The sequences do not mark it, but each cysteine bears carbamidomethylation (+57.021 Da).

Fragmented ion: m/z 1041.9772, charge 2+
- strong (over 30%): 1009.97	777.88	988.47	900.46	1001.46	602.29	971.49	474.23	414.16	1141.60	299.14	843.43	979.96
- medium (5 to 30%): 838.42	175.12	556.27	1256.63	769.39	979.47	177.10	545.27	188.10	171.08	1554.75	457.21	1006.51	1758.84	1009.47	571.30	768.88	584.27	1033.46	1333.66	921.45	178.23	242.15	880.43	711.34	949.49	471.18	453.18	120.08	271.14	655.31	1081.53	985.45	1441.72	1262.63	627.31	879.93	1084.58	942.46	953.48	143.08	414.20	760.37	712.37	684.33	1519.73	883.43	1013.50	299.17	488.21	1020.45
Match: unknown

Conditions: Sample from Homo sapiens. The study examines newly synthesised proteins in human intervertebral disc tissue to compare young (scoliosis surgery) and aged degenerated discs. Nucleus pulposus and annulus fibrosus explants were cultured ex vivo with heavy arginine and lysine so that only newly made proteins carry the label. Experimental condition: material: nucleus pulposus; clinical group: adolescent idiopathic scoliosis (young, non-degenerated); treatment: ex vivo explant culture with heavy arginine and lysine in hypoxia (1% oxygen); time: 7 days; medium: arginine- and lysine-free alpha-MEM with 10% dialysed FBS, Arg6 and Lys4. Proteins were cut into peptides with trypsin. Tandem mass spectra were obtained on Orbitrap Fusion Lumos by means of HCD fragmentation.